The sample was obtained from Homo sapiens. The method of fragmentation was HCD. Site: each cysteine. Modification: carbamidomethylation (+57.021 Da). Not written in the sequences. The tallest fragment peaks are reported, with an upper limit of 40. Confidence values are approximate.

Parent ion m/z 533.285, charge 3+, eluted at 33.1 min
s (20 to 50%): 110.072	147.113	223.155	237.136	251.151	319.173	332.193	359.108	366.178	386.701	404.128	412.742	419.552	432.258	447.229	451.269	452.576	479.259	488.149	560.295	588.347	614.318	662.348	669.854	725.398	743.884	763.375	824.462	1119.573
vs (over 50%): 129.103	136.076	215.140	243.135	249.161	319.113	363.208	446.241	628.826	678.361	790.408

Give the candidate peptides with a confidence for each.
#1 LEVHIDKGMKDGQK: 0.99

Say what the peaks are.
H immonium = 110.072, y1-H2O = 129.103, y1 = 147.113, a2 = 215.140, int(HI-CO) = 223.155, int(VH) = 237.136, b2 = 243.135, int(HI) = 251.151, y3 = 332.193, int(EVH) = 366.178, y11+++ = 419.552, y8++ = 446.241, y4 = 447.229, a4 = 451.269, y12+++ = 452.576, b4 = 479.259, y10++ = 560.295, y11++ = 628.826, b12++ = 662.348, y12-NH3++ = 669.854, y12++ = 678.361, y7 = 763.375, y10 = 1119.573